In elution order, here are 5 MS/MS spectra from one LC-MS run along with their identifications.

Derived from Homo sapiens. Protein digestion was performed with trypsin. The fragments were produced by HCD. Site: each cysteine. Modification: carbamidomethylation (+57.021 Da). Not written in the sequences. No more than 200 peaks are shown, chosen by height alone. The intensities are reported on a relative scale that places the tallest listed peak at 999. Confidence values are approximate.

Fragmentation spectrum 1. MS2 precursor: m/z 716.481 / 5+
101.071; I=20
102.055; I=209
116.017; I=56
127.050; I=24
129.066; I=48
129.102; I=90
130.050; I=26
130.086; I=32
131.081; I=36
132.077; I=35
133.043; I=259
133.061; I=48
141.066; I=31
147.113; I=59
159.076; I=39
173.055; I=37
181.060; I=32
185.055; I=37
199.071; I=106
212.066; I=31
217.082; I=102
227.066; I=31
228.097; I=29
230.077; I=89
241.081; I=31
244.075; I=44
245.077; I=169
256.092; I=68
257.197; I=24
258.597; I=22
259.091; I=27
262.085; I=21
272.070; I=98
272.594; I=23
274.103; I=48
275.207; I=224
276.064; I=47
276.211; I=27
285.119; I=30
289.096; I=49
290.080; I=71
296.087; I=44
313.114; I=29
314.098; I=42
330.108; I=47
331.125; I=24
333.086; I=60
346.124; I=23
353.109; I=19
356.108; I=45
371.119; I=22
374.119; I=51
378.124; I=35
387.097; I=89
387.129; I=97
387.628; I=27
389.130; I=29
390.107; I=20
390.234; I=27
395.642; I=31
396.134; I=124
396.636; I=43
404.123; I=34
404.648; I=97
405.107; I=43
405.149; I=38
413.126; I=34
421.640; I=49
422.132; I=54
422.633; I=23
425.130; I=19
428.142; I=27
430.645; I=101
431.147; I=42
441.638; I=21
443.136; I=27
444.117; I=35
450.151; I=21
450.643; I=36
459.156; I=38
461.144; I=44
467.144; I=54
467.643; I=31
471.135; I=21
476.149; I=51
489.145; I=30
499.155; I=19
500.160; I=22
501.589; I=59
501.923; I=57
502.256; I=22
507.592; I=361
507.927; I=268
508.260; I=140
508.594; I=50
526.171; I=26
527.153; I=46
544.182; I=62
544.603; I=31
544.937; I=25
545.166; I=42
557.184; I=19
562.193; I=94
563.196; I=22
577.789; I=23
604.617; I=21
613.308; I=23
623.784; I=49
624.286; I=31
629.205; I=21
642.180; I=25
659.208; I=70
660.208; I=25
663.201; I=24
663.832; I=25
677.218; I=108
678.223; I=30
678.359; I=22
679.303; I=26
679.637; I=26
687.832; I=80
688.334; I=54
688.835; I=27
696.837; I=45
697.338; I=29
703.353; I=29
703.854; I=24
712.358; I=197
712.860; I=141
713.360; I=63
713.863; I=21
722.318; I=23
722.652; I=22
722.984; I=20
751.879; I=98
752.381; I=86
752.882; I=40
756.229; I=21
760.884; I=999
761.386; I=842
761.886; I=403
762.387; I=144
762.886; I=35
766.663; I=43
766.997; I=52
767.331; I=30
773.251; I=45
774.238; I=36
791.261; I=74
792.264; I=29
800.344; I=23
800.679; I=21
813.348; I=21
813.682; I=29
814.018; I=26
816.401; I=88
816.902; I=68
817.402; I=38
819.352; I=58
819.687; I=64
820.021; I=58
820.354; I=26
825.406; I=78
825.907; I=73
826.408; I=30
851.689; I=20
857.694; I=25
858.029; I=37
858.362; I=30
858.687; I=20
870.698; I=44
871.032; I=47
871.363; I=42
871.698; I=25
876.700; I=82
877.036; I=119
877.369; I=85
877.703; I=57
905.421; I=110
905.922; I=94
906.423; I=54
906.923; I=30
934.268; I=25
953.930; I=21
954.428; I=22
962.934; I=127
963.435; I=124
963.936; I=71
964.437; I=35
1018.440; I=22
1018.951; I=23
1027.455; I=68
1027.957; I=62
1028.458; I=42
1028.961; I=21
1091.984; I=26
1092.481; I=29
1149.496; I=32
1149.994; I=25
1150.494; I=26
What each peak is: 147.113 (y1), 275.207 (y2), 390.234 (y3), 678.359 (y5), 577.789 (y9^2), 613.308 (y10^2), 663.832 (y11^2), 712.358 (y12^2), 760.884 (y13^2), 507.592 (y13^3), 825.406 (y14^2), 905.421 (y15^2), 962.934 (y16^2), 1027.455 (y17^2), 1091.984 (y18^2), 1149.496 (y19^2), 766.663 (y19^3), 800.344 (y20^3), 819.352 (y21^3), 857.694 (y22^3), 876.700 (y23^3), 289.096 (b2), 404.123 (b3), 461.144 (b4), 562.193 (b5), 677.218 (b6), 791.261 (b7), 129.102 (y1-H2O), 130.086 (y1-NH3), 257.197 (y2-H2O), 703.353 (y12-H2O^2), 751.879 (y13-H2O^2), 816.401 (y14-H2O^2), 953.930 (y16-H2O^2), 272.070 (b2-NH3), 387.097 (b3-NH3), 443.136 (b4-H2O), 444.117 (b4-NH3), 544.182 (b5-H2O), 545.166 (b5-NH3), 659.208 (b6-H2O), 773.251 (b7-H2O), 774.238 (b7-NH3), 934.268 (b8-NH3), 101.071 (a1), 131.081 (internal GT-CO), 141.066 (internal GT-H2O), 159.076 (internal GT), 173.055 (internal DG), 199.071 (internal TD-H2O), 217.082 (internal TD), 227.066 (internal DE-H2O), 230.077 (internal DN), 241.081 (internal EE-H2O), 245.077 (internal DE), 256.092 (internal DGT-H2O), 259.091 (internal EE), 262.085 (internal CE-CO), 274.103 (internal DGT), 276.064 (internal CD), 290.080 (internal CE), 313.114 (internal TDN-H2O), 331.125 (internal TDN), 333.086 (internal CDG), 346.124 (internal TDE), 356.108 (internal DEE-H2O), 374.119 (internal DEE), 387.129 (internal CEP), 389.130 (internal DGTD), 390.107 (internal DNC), 405.107 (internal EDC), 489.145 (internal DEED), 102.055 (imm(E)), 133.043 (imm(C(cam))), 276.211 (y2 iso1), 507.927 (y13^3 iso1), 508.260 (y13^3 iso2), 508.594 (y13^3 iso3), 563.196 (b5 iso1), 660.208 (b6-H2O iso1), 678.223 (b6 iso1), 703.854 (y12-H2O^2 iso1), 712.860 (y12^2 iso1), 713.360 (y12^2 iso2), 713.863 (y12^2 iso3), 752.381 (y13-H2O^2 iso1), 752.882 (y13-H2O^2 iso2), 761.386 (y13^2 iso1), 761.886 (y13^2 iso2), 762.387 (y13^2 iso3), 766.997 (y19^3 iso1), 767.331 (y19^3 iso2), 792.264 (b7 iso1), 800.679 (y20^3 iso1), 816.902 (y14-H2O^2 iso1), 817.402 (y14-H2O^2 iso2), 819.687 (y21^3 iso1), 820.021 (y21^3 iso2), 820.354 (y21^3 iso3), 825.907 (y14^2 iso1), 826.408 (y14^2 iso2), 858.029 (y22^3 iso1), 858.362 (y22^3 iso2), 877.036 (y23^3 iso1), 877.369 (y23^3 iso2), 877.703 (y23^3 iso3), 905.922 (y15^2 iso1), 906.423 (y15^2 iso2), 906.923 (y15^2 iso3), 954.428 (y16-H2O^2 iso1), 963.435 (y16^2 iso1), 963.936 (y16^2 iso2), 964.437 (y16^2 iso3), 1027.957 (y17^2 iso1), 1028.458 (y17^2 iso2), 1028.961 (y17^2 iso3), 1092.481 (y18^2 iso1), 1149.994 (y19^2 iso1), 1150.494 (y19^2 iso2)
What it could be:
1. QCDGTDNCGDGTDEEDCEPPTAHTTHCKDKK (confidence 99%)

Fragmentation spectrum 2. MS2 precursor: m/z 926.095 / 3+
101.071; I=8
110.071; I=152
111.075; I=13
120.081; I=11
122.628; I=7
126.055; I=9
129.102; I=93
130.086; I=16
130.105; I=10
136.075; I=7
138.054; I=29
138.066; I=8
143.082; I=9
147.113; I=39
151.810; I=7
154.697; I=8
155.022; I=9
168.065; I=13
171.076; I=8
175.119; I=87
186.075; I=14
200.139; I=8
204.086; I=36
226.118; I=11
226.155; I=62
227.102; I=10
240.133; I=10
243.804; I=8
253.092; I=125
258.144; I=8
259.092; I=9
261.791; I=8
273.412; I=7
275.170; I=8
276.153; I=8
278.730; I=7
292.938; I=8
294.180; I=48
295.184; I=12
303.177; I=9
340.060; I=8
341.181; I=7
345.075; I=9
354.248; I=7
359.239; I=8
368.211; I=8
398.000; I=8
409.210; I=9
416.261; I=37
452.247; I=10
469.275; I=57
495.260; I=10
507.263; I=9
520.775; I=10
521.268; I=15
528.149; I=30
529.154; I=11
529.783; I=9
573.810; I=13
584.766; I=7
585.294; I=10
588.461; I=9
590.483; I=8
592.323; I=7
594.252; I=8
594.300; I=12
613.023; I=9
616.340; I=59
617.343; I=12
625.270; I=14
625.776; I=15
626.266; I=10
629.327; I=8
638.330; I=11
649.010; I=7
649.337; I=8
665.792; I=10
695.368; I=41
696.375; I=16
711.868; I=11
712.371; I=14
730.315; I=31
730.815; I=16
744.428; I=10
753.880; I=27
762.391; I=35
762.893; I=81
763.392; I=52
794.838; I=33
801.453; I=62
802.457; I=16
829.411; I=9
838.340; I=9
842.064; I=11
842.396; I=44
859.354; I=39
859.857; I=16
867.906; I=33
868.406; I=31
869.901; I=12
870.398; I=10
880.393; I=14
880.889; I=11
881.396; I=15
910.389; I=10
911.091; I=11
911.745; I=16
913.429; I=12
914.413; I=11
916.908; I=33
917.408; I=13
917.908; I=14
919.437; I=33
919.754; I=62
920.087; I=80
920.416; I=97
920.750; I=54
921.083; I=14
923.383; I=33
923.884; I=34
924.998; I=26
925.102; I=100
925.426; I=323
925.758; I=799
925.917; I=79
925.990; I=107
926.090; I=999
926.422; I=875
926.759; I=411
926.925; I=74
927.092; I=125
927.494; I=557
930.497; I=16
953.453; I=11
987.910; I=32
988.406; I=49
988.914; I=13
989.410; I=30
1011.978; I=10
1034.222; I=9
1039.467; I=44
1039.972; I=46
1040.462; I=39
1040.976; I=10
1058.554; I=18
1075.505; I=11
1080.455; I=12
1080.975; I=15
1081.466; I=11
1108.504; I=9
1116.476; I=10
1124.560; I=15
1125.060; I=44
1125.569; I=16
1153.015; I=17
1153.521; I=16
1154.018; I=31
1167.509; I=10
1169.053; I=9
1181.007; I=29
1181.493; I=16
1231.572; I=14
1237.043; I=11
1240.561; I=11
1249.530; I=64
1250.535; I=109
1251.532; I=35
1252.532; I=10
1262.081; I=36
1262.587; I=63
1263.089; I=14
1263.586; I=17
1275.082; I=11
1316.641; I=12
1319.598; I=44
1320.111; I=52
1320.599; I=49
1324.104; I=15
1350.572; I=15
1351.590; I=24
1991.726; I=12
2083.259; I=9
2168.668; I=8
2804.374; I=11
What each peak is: 175.119 (y1), 303.177 (y2), 416.261 (y3), 616.340 (y5), 744.428 (y6), 801.453 (y7), 930.497 (y8), 1058.554 (y9), 529.783 (y9^2), 594.300 (y10^2), 1316.641 (y11), 1124.560 (y18^2), 1262.081 (y20^2), 1319.598 (y21^2), 253.092 (b2), 528.149 (b4), 1039.467 (b8), 1167.509 (b9), 665.792 (b10^2), 730.315 (b11^2), 794.838 (b12^2), 859.354 (b13^2), 923.383 (b14^2), 987.910 (b15^2), 1080.455 (b17^2), 1237.043 (b20^2), 520.775 (y9-H2O^2), 521.268 (y9-NH3^2), 585.294 (y10-H2O^2), 919.754 (prec-H2O^3), 925.758 (prec^3), 101.071 (imm(Q)), 110.071 (imm(H)), 136.075 (imm(Y)), 111.075 (imm(H) iso1), 529.154 (b4 iso1), 617.343 (y5 iso1), 730.815 (b11^2 iso1), 802.457 (y7 iso1), 859.857 (b13^2 iso1), 920.087 (prec-H2O^3 iso1), 920.416 (prec-H2O^3 iso2), 920.750 (prec-H2O^3 iso3), 923.884 (b14^2 iso1), 926.090 (prec^3 iso1), 926.422 (prec^3 iso2), 926.759 (prec^3 iso3), 988.406 (b15^2 iso1), 988.914 (b15^2 iso2), 1040.462 (b8 iso1), 1125.060 (y18^2 iso1), 1125.569 (y18^2 iso2), 1262.587 (y20^2 iso1), 1263.089 (y20^2 iso2), 1263.586 (y20^2 iso3)
What it could be:
1. HDCDLLREQYEEEQEGKAELQR via the M+1 peak (confidence 90%)

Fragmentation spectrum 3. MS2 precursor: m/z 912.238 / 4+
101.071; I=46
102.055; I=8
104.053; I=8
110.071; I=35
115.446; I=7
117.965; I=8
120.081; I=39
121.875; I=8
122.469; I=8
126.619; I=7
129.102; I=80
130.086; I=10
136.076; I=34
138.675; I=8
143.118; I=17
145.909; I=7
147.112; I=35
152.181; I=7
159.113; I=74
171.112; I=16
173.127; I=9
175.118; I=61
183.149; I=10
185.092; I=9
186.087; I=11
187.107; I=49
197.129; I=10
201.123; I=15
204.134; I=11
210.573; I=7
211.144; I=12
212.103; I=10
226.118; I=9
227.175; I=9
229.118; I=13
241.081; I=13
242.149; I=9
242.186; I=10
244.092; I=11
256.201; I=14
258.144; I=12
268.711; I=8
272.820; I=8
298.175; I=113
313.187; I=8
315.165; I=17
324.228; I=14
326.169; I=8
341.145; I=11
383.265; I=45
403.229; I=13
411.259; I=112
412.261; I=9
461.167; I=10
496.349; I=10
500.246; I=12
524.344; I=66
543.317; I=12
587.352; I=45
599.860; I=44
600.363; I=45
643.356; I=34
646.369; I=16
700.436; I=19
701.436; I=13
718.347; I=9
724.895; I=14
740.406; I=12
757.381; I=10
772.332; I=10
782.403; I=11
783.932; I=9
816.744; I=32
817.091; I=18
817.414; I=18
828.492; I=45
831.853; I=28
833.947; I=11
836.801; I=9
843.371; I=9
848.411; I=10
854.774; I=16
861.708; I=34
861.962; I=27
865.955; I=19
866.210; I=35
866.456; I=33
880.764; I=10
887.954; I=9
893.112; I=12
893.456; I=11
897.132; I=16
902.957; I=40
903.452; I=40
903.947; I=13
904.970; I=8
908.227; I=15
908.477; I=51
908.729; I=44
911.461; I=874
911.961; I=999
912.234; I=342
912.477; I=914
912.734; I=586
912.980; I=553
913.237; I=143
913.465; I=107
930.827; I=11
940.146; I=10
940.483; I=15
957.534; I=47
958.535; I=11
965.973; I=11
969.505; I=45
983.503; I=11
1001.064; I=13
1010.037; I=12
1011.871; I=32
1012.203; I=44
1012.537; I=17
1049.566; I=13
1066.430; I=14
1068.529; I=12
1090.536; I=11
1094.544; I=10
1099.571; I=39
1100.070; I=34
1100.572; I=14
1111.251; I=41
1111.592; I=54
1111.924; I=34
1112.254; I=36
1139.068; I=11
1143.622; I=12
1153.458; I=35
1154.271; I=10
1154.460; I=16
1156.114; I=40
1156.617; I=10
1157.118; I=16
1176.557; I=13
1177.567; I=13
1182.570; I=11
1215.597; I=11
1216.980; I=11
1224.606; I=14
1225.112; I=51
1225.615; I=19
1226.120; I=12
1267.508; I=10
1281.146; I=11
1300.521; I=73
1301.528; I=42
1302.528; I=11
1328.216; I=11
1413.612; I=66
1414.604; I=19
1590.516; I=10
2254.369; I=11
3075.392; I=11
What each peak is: 175.118 (y1), 403.229 (y3), 587.352 (y5), 700.436 (y6), 828.492 (y7), 957.534 (y8), 543.317 (y9^2), 599.860 (y10^2), 1099.571 (y19^2), 1156.114 (y20^2), 930.827 (y24^3), 1011.871 (y26^3), 1049.566 (y27^3), 1111.251 (y29^3), 187.107 (b2), 315.165 (b3), 500.246 (b5), 724.895 (b13^2), 782.403 (b14^2), 1010.037 (b18^2), 1224.606 (b22^2), 816.744 (b22^3), 1281.146 (b23^2), 897.132 (b24^3), 940.146 (b25^3), 1068.529 (b10-NH3), 1215.597 (b22-H2O^2), 159.113 (a2), 912.234 (prec^4), 313.187 (internal QLA), 101.071 (imm(Q)), 102.055 (imm(E)), 110.071 (imm(H)), 600.363 (y10^2 iso1), 701.436 (y6 iso1), 912.477 (prec^4 iso1), 912.734 (prec^4 iso2), 912.980 (prec^4 iso3), 940.483 (b25^3 iso1), 958.535 (y8 iso1), 1012.203 (y26^3 iso1), 1012.537 (y26^3 iso2), 1100.070 (y19^2 iso1), 1100.572 (y19^2 iso2), 1111.592 (y29^3 iso1), 1111.924 (y29^3 iso2), 1112.254 (y29^3 iso3), 1156.617 (y20^2 iso1), 1157.118 (y20^2 iso2)
What it could be:
1. SVQGQLKDTQLHLDDALRGQEDLKEQLAIVER (confidence 99%)

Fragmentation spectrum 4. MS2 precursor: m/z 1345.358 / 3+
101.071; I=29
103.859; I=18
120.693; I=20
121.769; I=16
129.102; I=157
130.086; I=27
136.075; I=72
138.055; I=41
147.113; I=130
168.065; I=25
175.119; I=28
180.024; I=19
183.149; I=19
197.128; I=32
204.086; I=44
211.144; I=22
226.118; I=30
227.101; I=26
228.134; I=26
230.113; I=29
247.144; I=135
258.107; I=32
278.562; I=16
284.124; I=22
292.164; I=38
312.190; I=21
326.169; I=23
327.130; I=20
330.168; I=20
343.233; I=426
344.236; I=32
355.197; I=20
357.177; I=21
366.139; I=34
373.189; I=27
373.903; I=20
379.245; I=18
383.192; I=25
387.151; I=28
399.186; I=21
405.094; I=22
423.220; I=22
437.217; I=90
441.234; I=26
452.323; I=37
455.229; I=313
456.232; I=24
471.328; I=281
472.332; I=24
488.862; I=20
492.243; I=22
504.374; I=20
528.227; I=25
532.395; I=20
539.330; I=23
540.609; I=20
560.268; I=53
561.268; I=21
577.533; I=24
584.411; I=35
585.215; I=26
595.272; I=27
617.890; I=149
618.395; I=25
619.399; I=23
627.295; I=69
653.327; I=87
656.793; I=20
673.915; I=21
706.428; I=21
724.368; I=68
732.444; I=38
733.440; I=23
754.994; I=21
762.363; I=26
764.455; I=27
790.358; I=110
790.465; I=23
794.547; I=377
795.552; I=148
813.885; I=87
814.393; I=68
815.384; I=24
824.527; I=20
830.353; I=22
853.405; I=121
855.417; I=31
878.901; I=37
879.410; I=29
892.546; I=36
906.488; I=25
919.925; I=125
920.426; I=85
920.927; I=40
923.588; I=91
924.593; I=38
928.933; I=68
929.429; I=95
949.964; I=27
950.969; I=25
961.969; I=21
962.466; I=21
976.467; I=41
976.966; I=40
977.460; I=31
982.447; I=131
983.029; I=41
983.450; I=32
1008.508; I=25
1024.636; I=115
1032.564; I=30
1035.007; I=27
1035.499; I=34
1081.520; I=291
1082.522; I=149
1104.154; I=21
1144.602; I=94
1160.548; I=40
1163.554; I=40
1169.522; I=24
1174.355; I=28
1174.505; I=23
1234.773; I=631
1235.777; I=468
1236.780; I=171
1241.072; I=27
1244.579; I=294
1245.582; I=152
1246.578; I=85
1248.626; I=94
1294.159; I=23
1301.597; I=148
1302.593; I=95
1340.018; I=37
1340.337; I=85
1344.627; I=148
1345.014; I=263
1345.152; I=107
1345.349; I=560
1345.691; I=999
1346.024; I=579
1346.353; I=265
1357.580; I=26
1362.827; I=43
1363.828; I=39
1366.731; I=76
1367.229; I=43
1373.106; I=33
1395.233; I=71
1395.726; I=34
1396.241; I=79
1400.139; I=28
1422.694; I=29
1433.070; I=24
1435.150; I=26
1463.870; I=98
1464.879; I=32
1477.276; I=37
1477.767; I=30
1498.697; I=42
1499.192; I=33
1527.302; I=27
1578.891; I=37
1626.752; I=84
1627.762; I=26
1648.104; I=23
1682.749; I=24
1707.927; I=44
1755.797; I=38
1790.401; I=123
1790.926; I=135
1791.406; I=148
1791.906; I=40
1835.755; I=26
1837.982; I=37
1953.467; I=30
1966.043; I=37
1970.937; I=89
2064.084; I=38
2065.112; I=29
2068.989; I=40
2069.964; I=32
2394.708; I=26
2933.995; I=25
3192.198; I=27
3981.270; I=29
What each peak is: 147.113 (y1), 343.233 (y3), 471.328 (y4), 584.411 (y5), 794.547 (y7), 923.588 (y8), 1024.636 (y9), 1234.773 (y11), 617.890 (y11^2), 1362.827 (y12), 1463.870 (y13), 732.444 (y13^2), 1578.891 (y14), 1707.927 (y15), 983.029 (y17^2), 1032.564 (y18^2), 1366.731 (y24^2), 1395.233 (y25^2), 292.164 (b2), 455.229 (b3), 653.327 (b5), 724.368 (b6), 853.405 (b7), 982.447 (b8), 1081.520 (b9), 1244.579 (b10), 1301.597 (b11), 1626.752 (b14), 813.885 (b14^2), 1755.797 (b15), 928.933 (b16^2), 2068.989 (b18), 1035.007 (b18^2), 1163.554 (b20^2), 1400.139 (b24^2), 129.102 (y1-H2O), 130.086 (y1-NH3), 437.217 (b3-H2O), 919.925 (b16-H2O^2), 976.467 (b17-H2O^2), 1345.014 (prec^3), 183.149 (internal PL-CO), 197.128 (internal PV), 211.144 (internal PL), 226.118 (internal QP), 227.101 (internal PE), 228.134 (internal VQ), 230.113 (internal TQ), 258.107 (internal QE), 284.124 (internal GPE), 312.190 (internal PLT), 326.169 (internal PEV), 327.130 (internal YY), 357.177 (internal VQE), 383.192 (internal GPEV), 387.151 (internal QEE), 399.186 (internal PTAE), 441.234 (internal PLTE), 452.323 (internal PIIK), 528.227 (internal PTAEE), 627.295 (internal PTAEEV), 101.071 (imm(Q)), 136.075 (imm(Y)), 344.236 (y3 iso1), 456.232 (b3 iso1), 472.332 (y4 iso1), 618.395 (y11^2 iso1), 795.552 (y7 iso1), 814.393 (b14^2 iso1), 920.426 (b16-H2O^2 iso1), 920.927 (b16-H2O^2 iso2), 924.593 (y8 iso1), 929.429 (b16^2 iso1), 976.966 (b17-H2O^2 iso1), 977.460 (b17-H2O^2 iso2), 983.450 (b8 iso1), 1082.522 (b9 iso1), 1235.777 (y11 iso1), 1236.780 (y11 iso2), 1245.582 (b10 iso1), 1246.578 (b10 iso2), 1302.593 (b11 iso1), 1345.349 (prec^3 iso1), 1345.691 (prec^3 iso2), 1346.024 (prec^3 iso3), 1363.828 (y12 iso1), 1367.229 (y24^2 iso1), 1395.726 (y25^2 iso1), 1464.879 (y13 iso1), 1627.762 (b14 iso1)
What it could be:
1. KYYPTAEEVYGPEVETIVQEEDTQPLTEPIIKPVK via the M+1 peak (confidence 90%)

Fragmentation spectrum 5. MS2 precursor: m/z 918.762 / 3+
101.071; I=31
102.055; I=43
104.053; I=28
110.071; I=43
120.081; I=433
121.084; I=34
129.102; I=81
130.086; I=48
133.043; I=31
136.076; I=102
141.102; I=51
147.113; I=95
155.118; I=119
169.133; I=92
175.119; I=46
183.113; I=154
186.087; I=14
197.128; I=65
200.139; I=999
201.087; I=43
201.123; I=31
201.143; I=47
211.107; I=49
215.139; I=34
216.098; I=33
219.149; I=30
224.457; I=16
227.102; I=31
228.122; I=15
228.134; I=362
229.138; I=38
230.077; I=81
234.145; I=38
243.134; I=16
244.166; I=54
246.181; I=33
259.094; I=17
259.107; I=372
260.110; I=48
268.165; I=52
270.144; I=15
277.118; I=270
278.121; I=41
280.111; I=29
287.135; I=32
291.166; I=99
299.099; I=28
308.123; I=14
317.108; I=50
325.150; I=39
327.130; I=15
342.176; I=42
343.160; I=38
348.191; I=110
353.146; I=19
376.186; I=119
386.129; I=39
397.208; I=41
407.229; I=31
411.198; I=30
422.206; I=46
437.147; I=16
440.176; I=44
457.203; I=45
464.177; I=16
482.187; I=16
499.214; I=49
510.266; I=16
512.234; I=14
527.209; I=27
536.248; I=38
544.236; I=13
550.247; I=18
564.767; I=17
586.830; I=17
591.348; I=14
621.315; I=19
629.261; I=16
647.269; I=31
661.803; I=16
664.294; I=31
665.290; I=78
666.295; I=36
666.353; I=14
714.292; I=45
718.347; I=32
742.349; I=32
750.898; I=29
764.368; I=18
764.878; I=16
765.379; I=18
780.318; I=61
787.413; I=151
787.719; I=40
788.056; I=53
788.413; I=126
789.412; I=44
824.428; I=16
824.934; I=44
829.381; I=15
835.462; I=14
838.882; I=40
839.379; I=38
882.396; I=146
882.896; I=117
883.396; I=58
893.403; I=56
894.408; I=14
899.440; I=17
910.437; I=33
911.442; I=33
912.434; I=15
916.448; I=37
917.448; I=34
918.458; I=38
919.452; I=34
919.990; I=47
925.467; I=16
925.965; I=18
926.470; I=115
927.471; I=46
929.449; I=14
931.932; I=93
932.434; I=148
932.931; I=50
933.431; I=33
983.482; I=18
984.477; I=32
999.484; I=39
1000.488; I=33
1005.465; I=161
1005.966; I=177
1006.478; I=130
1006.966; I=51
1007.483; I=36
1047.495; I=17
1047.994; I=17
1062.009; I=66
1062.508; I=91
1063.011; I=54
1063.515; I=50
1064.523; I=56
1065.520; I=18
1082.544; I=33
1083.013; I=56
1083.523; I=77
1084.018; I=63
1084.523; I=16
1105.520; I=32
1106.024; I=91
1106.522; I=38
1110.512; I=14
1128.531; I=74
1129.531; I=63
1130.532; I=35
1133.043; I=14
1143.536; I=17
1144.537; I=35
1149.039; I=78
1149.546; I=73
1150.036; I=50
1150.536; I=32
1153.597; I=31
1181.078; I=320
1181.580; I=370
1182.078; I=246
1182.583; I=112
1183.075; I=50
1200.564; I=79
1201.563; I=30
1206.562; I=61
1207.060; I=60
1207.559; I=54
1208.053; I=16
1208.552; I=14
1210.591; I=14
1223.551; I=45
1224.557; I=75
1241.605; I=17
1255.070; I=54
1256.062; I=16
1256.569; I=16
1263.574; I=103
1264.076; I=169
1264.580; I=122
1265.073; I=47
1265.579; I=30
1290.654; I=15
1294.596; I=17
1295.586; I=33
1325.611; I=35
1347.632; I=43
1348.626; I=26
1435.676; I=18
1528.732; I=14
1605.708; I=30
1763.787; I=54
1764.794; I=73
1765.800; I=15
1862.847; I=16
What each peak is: 147.113 (y1), 234.145 (y2), 291.166 (y3), 422.206 (y4), 536.248 (y5), 665.290 (y6), 780.318 (y7), 893.403 (y8), 1143.536 (y10), 1200.564 (y11), 1347.632 (y12), 1605.708 (y14), 838.882 (y15^2), 1763.787 (y16), 882.396 (y16^2), 1862.847 (y17), 931.932 (y17^2), 1005.465 (y18^2), 1062.009 (y19^2), 1105.520 (y20^2), 1149.039 (y21^2), 1206.562 (y22^2), 1263.574 (y23^2), 228.134 (b2), 342.176 (b3), 457.203 (b4), 544.236 (b5), 129.102 (y1-H2O), 130.086 (y1-NH3), 1255.070 (y23-NH3^2), 211.107 (b2-NH3), 325.150 (b3-NH3), 440.176 (b4-NH3), 527.209 (b5-NH3), 1223.551 (b22-NH3^2), 200.139 (a2), 183.113 (internal SL-H2O), 201.087 (internal AE), 201.123 (internal SL), 230.077 (internal ND), 259.094 (internal EE), 259.107 (internal EF-H2O), 277.118 (internal EF), 299.099 (internal NDS-H2O), 317.108 (internal NDS), 343.160 (internal LND), 348.191 (internal SLF), 102.055 (imm(E)), 104.053 (imm(M)), 110.071 (imm(H)), 120.081 (imm(F)), 121.084 (imm(F) iso1), 201.143 (a2 iso1), 229.138 (b2 iso1), 260.110 (internal EF-H2O iso1), 278.121 (internal EF iso1), 666.295 (y6 iso1), 839.379 (y15^2 iso1), 882.896 (y16^2 iso1), 883.396 (y16^2 iso2), 894.408 (y8 iso1), 932.434 (y17^2 iso1), 932.931 (y17^2 iso2), 933.431 (y17^2 iso3), 1005.966 (y18^2 iso1), 1062.508 (y19^2 iso1), 1063.011 (y19^2 iso2), 1063.515 (y19^2 iso3), 1106.024 (y20^2 iso1), 1106.522 (y20^2 iso2), 1144.537 (y10 iso1), 1149.546 (y21^2 iso1), 1201.563 (y11 iso1), 1207.060 (y22^2 iso1), 1207.559 (y22^2 iso2), 1208.053 (y22^2 iso3), 1264.076 (y23^2 iso1), 1264.580 (y23^2 iso2), 1265.073 (y23^2 iso3), 1348.626 (y12 iso1), 1764.794 (y16 iso1), 1765.800 (y16 iso2)
What it could be:
1. NLNDSSLFVSAEEFGHLLDENMGSK via the M+1 peak (confidence 90%)